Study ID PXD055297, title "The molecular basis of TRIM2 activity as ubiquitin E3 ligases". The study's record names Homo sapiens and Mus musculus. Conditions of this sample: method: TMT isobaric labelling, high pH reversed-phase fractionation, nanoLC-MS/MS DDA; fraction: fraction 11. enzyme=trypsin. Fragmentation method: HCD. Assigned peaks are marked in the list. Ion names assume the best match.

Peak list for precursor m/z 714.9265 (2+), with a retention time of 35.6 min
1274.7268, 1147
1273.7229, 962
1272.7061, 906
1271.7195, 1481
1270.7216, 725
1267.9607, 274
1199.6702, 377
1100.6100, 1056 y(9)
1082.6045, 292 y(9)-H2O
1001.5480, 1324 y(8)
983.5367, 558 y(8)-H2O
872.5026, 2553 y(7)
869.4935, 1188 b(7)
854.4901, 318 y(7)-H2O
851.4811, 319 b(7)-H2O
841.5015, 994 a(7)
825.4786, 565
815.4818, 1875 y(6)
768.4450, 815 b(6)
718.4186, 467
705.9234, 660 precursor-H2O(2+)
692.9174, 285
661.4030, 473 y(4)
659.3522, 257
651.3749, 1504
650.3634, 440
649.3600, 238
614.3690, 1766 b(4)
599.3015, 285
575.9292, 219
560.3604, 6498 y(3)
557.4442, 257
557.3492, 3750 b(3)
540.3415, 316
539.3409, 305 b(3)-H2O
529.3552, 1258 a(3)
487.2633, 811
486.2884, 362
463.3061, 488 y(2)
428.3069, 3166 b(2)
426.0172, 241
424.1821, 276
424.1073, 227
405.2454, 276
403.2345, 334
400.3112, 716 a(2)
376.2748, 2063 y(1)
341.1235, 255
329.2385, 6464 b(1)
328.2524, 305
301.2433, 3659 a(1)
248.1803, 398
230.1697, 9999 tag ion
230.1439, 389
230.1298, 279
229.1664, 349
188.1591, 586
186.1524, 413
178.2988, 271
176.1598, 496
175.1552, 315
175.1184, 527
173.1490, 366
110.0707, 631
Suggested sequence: [+229.1629]-VVEGPGTPSK[+229.1629] (0.99)
PTMs: a TMT 6/10/11-plex tag on the N-terminus and a TMT 6/10/11-plex tag on K10 | Theoretical neutral mass: 1427.8390 Da | Intensity explained: 74% | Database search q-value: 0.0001 | Observed mass: 1427.838 Da | Order not shown by the fragments: P5-G6